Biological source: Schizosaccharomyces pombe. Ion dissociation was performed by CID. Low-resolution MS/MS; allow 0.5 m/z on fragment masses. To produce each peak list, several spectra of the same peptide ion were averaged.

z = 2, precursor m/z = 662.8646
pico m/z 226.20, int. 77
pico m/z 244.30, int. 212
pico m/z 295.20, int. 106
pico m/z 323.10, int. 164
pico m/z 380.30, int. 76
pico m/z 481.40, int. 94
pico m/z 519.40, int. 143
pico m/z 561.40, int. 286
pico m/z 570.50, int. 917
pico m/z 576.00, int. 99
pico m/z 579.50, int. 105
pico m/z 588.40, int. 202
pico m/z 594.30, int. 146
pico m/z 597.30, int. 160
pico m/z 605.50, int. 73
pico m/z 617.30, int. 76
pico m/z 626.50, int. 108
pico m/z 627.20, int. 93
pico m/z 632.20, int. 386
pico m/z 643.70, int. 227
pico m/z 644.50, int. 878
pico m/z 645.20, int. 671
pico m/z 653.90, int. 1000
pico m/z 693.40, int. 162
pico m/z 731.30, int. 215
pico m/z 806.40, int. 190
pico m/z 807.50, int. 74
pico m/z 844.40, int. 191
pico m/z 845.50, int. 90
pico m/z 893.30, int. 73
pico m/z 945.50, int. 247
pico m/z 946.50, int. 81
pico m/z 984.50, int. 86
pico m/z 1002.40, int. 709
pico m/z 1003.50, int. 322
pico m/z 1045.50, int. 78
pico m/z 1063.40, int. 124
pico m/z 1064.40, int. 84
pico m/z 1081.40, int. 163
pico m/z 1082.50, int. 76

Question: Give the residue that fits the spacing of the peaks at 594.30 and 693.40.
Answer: Observed 99.10, residue mass 99.07, matched to valine (V).

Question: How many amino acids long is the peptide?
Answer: The peptide has 14 residues.

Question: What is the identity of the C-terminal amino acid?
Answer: Lysine (K)

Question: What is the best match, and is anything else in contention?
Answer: {"GGAHGTLVLSTSPK": "99%"}

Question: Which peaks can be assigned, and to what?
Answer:
244.30 y2
519.40 y5
632.20 y6
731.30 y7
844.40 y8
945.50 y9
1002.40 y10
570.50 y11++
323.10 b4
380.30 b5
481.40 b6
594.30 b7
693.40 b8
806.40 b9
893.30 b10
1081.40 b12
226.20 y2-H2O
984.50 y10-H2O
561.40 y11-H2O++
1063.40 b12-H2O
295.20 a4
653.90 precursor-H2O++
807.50 b9 isotope
845.50 y8 isotope
946.50 y9 isotope
1003.50 y10 isotope
1064.40 b12-H2O isotope
1082.50 b12 isotope

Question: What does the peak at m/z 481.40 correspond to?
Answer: The identity of the m/z 481.40 peak is b6: the first 6 residues (GGAHGT), charge 1+.

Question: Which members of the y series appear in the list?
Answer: y2, y5, y6, y7, y8, y9, y10 and y11.

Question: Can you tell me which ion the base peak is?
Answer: m/z: 653.90 | Ion: precursor-H2O++ | Description: the whole peptide after loss of water

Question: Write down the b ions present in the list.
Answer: b4, b5, b6, b7, b8, b9, b10 and b12.